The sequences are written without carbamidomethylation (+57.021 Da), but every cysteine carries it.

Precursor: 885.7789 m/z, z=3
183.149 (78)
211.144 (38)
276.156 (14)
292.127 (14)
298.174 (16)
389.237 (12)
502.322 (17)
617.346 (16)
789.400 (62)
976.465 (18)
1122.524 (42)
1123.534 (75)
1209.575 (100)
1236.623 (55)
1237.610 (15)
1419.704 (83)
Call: VGYQADKVDFIPISGFEGDN(deam)LIEK (fairly confident, 90%)
Formula: C121H183N27O40 | Monoisotopic mass: 2654.3116 Da | Error: +1.2 ppm | Intensity explained: 98% | Bonds covered: 10 of 23 | Precursor neutral mass: 2654.315 Da
Fragment assignments:
mz,ion
1209.575,y11
1419.704,y13
183.149,internal-IP-CO
1123.534,b10
789.400,y7
1236.623,b11
1122.524,y10
211.144,internal-IP
976.465,b9
502.322,y4
298.174,internal-PIS
617.346,y5
276.156,y2
292.127,internal-YQ
389.237,y3

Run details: The sample was digested using trypsin. The peptides were measured on Q Exactive Plus.